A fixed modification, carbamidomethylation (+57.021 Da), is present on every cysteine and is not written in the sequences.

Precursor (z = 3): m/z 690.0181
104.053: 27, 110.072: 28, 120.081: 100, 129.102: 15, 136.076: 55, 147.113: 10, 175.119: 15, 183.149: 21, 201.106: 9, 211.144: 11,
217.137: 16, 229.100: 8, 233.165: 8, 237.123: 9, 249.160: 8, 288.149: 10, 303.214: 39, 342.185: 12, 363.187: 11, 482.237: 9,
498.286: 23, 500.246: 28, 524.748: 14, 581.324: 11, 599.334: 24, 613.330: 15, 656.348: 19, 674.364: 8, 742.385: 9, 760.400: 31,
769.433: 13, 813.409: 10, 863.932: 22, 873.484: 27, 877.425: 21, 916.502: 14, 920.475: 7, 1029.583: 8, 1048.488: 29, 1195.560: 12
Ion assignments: 147.11 = y1 +K; 363.19 = y3 +TD; 500.25 = y4 +H; 613.33 = y5 +I; 760.40 = y6 +F; 873.48 = y7 +L; 288.15 = b2 +RM; 498.29 = b4 +PI; 599.33 = b5 +T; 877.43 = b7 +YD; 1048.49 = b9 +NG; 524.75 = b9++; 1195.56 = b10 +F; 129.10 = y1-H2O; 482.24 = y4-H2O; 742.39 = y6-H2O; 581.32 = b5-H2O; 183.15 = int PI-CO; 201.11 = int MP-CO; 211.14 = int PI; 229.10 = int MP; 342.19 = int MPI; 104.05 = imm M; 110.07 = imm H; 120.08 = imm F; 136.08 = imm Y
Top hit: RMPITYDNGFLFIHTDK
P(correct): 0.99
Not ruled out: -
Elemental formula: C95H142N24O26S; Theoretical neutral mass: 2067.0248 Da; Mass error: +3.7 ppm; Protein: Complement C5 (C5, P01031); Position in protein: 116-132; Taxon: Homo sapiens; Measured neutral mass: 2067.032 Da; Residues whose order the peaks leave open: R1-M2, P3-I4, Y6-D7, N8-G9, T15-D16

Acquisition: Taxon: Homo sapiens. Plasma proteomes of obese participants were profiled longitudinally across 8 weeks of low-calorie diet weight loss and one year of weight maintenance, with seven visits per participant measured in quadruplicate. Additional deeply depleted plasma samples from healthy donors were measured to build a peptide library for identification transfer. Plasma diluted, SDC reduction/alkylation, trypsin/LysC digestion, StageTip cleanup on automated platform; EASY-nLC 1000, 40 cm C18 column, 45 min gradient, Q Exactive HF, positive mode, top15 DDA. Recorded for this sample: material: blood plasma. Protease: trypsin. The experiment used HCD for fragmentation.